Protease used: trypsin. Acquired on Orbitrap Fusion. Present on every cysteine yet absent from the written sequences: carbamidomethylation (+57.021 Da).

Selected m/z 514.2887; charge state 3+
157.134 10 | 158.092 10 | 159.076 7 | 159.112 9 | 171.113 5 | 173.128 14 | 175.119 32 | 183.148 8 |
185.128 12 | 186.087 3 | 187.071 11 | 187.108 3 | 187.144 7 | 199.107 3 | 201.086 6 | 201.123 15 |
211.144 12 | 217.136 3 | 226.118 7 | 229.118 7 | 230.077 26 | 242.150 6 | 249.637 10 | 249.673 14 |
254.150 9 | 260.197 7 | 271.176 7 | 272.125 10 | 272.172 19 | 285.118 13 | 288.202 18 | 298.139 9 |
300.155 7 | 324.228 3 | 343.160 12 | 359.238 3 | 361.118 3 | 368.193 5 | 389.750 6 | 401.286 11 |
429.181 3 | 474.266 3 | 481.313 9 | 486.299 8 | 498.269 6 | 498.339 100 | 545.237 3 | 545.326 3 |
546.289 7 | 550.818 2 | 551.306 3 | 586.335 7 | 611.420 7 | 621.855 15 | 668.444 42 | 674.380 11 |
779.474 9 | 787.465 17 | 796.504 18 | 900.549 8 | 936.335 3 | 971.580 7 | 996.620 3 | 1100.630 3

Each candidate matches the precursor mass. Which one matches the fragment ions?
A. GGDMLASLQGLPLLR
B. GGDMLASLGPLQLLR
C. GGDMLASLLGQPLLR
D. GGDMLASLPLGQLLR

A - GGDMLASLQGLPLLR.

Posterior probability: 99%
Labelled peaks: 498.339: y4+, 668.444: y6+, 175.119: y1+, 230.077: b3+, 288.202: y2+, 796.504: y7+, 201.123: int(SL), 249.673: y4++, 173.128: int(SL-CO), 185.128: int(LA), 211.144: int(LP), 401.286: y3+, 158.092: y1-NH3+, 157.134: int(LA-CO), 481.313: y4-NH3+, 779.474: y7-NH3+, 183.148: int(LP-CO), 271.176: y2-NH3+, 159.076: int(AS), 611.420: y5+, 242.150: int(LQ), 171.113: int(GL), 361.118: b4+, 545.237: b6+, 324.228: int(LPL), 186.087: int(QG), 996.620: y9+